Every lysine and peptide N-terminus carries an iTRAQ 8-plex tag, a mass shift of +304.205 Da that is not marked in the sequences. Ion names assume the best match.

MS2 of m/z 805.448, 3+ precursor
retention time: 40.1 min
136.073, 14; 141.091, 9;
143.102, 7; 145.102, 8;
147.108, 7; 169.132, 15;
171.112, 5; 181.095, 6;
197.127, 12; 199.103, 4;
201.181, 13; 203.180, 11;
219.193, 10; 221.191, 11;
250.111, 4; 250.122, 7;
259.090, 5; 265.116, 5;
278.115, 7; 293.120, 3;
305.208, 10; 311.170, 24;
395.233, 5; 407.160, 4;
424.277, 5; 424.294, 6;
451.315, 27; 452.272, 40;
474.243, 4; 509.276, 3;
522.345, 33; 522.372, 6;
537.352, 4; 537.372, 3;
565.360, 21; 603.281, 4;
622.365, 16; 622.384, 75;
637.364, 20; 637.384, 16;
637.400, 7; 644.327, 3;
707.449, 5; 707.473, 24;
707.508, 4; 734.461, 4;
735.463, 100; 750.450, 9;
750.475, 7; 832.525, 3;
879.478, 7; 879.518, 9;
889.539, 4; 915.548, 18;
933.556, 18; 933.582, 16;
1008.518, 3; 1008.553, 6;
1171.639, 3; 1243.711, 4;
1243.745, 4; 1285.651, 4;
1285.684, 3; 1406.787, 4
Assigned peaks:
| m/z | ion |
|---|---|
| 451.315 | y1 +K |
| 637.384 | y3 +DA |
| 750.475 | y4 +L |
| 879.518 | y5 +E |
| 1008.553 | y6 +E |
| 1285.651 | y8 +NY |
| 452.272 | b1 +F |
| 565.360 | b2 +L |
| 622.384 | b3 +G |
| 735.463 | b4 +I |
| 832.525 | b5 +P |
| 933.582 | b6 +T |
| 1243.745 | b9 +PVN |
| 1406.787 | b10 +Y |
| 915.548 | b6-H2O |
| 424.294 | a1 |
| 537.372 | a2 |
| 707.473 | a4 |
| 169.132 | int PV-CO |
| 171.112 | int LG |
| 197.127 | int PV |
| 259.090 | int EE |
| 278.115 | int NY |
| 311.170 | int PVN |
| 136.073 | immonium Y |
Sequences that fit:
1. FLGIPTPVNYEELDAK: confident
PTMs: only the fixed ones; Molecular formula: C98[13C]14H176N24[15N]2O32; Explained intensity: 61%; Precursor neutral mass: 2413.322 Da; Order not shown by the fragments: P7-V8, D14-A15

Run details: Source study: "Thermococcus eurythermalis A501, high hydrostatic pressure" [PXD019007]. Source organism: Thermococcus eurythermalis. Conditions of this sample: strain: A501; material: cells; medium: Thermococcales rich medium; genome: CP008887-CP008888. Proteolysis: trypsin. The peptides were measured on TripleTOF 5600.